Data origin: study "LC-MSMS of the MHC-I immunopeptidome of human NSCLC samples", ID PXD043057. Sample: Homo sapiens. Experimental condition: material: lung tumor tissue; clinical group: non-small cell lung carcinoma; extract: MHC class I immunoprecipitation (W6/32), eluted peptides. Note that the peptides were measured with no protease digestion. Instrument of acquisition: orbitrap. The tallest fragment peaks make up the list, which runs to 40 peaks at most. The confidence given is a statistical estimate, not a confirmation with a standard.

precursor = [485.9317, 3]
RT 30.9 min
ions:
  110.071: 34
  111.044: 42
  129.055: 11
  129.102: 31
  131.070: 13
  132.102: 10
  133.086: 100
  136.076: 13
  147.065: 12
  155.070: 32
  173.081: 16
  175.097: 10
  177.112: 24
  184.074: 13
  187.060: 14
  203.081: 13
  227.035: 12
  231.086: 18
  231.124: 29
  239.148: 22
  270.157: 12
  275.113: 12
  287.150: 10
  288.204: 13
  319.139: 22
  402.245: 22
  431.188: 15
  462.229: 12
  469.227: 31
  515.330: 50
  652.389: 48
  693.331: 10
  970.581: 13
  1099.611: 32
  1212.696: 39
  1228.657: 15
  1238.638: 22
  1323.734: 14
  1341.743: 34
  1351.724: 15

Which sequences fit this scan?
- NEFREKHNIRL (confidence 99%)

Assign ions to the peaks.
110.07 -> immonium H, 132.10 -> y_1, 288.20 -> y_2, 462.23 -> b_7-H2O++, 515.33 -> y_4, 652.39 -> y_5, 1212.70 -> y_9, 1323.73 -> y_10-H2O, 1341.74 -> y_10